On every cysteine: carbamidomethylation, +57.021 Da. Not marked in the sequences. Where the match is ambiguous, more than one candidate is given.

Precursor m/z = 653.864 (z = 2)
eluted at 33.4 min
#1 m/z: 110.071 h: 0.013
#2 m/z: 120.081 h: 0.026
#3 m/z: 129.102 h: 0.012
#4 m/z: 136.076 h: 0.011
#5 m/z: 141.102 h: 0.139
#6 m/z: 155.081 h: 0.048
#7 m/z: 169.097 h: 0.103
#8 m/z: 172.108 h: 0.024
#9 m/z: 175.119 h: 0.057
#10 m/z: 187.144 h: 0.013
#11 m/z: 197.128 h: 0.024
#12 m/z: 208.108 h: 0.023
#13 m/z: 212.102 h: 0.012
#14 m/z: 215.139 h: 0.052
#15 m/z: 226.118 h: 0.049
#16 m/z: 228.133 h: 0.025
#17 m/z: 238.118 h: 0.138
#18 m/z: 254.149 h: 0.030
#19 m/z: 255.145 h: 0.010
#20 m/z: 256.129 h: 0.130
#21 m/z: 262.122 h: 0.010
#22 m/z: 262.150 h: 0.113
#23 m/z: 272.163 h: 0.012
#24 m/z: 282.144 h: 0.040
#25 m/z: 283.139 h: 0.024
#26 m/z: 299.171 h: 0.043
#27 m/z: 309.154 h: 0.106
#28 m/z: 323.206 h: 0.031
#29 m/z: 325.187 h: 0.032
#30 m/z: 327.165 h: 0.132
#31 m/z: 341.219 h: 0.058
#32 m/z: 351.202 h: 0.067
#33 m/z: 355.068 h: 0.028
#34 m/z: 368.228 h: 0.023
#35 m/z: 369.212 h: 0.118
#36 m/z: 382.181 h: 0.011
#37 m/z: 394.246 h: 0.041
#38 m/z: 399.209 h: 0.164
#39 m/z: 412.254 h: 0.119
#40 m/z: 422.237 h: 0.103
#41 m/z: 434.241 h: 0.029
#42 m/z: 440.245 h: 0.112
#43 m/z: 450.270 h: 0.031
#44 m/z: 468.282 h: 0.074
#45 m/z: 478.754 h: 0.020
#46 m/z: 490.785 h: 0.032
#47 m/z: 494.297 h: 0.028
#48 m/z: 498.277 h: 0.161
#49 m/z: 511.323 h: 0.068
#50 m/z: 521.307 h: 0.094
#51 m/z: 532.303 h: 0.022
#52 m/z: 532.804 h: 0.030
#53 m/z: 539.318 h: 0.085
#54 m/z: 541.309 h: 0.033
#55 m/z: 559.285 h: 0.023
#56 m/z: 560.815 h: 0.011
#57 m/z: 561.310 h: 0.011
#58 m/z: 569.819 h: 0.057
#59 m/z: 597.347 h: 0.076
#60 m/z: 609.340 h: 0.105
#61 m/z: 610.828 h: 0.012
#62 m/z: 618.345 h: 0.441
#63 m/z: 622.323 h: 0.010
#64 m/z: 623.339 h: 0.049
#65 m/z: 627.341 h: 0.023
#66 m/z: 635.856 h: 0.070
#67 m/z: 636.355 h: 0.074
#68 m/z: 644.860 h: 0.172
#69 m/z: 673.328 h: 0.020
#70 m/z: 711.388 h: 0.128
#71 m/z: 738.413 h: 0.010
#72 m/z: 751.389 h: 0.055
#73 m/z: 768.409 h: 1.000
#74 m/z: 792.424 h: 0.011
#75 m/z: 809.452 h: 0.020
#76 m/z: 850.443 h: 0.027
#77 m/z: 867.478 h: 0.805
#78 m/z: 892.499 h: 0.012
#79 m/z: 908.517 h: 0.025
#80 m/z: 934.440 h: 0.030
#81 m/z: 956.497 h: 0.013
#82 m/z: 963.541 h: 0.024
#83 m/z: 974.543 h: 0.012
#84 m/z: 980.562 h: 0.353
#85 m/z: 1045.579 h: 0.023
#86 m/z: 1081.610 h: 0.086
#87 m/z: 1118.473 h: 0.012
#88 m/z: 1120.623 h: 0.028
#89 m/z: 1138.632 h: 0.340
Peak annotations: immonium H = 110.071, a2+ = 141.102, internal PG = 155.081, b2+ = 169.097, y1+ = 175.119, internal TL-CO = 187.144, internal TL-H2O = 197.128, b3-H2O+ = 208.108, internal TL = 215.139, b3+ = 226.118, internal PGT-H2O = 238.118, internal PGT = 256.129, y2+ = 262.150, a4+ = 299.171, b4-H2O+ = 309.154, b4+ = 327.165, internal PGTL = 369.212, y3-NH3+ = 382.181, y3+ = 399.209, a5+ = 412.254, b5-H2O+ = 422.237, y8++ = 434.241, b5+ = 440.245, internal PGTLV = 468.282, y9++ = 490.785, y4+ = 498.277, a6+ = 511.323, b6-H2O+ = 521.307, y10-H2O++ = 532.303, b6+ = 539.318, y10++ = 541.309, y11-H2O++ = 560.815, y11-NH3++ = 561.310, y11++ = 569.819, y5+ = 597.347, y12-H2O++ = 609.340, y12++ = 618.345, p-H2O++ = 644.860, y6+ = 711.388, y7-NH3+ = 751.389, y7+ = 768.409, b9-NH3+ = 792.424, b9+ = 809.452, y8-NH3+ = 850.443, y8+ = 867.478, b10+ = 908.517, y9-NH3+ = 963.541, y9+ = 980.562, b11+ = 1045.579, y10+ = 1081.610, y11-H2O+ = 1120.623, y11+ = 1138.632
Peptide call: APGTLVGNVVHSR
Estimated probability: 99%
Modifications: none
Source protein: Neurexophilin-2 (NXPH2, O95156)
Protein positions: 39-51
Taxon: Homo sapiens
Neutral mass: 1305.713 Da
Residues the ladder does not order: none

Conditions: The material is from Homo sapiens. MS2 fragmentation method: HCD.